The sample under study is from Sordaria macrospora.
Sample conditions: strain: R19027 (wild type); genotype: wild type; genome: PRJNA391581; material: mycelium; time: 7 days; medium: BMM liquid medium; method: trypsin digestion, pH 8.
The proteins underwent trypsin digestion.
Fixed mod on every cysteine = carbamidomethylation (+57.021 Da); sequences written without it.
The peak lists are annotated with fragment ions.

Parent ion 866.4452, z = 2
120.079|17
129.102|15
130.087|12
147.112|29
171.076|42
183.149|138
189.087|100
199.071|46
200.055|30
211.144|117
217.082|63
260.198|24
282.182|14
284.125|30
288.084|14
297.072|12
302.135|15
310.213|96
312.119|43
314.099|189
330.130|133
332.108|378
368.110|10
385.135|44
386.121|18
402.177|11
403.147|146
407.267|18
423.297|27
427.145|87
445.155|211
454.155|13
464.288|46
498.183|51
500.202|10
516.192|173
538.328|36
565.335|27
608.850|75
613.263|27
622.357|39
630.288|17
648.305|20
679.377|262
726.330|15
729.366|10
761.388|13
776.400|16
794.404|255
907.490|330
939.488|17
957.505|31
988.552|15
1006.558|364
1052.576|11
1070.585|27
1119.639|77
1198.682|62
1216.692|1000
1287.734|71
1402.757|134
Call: no confident match
Measured neutral mass: 1730.876 Da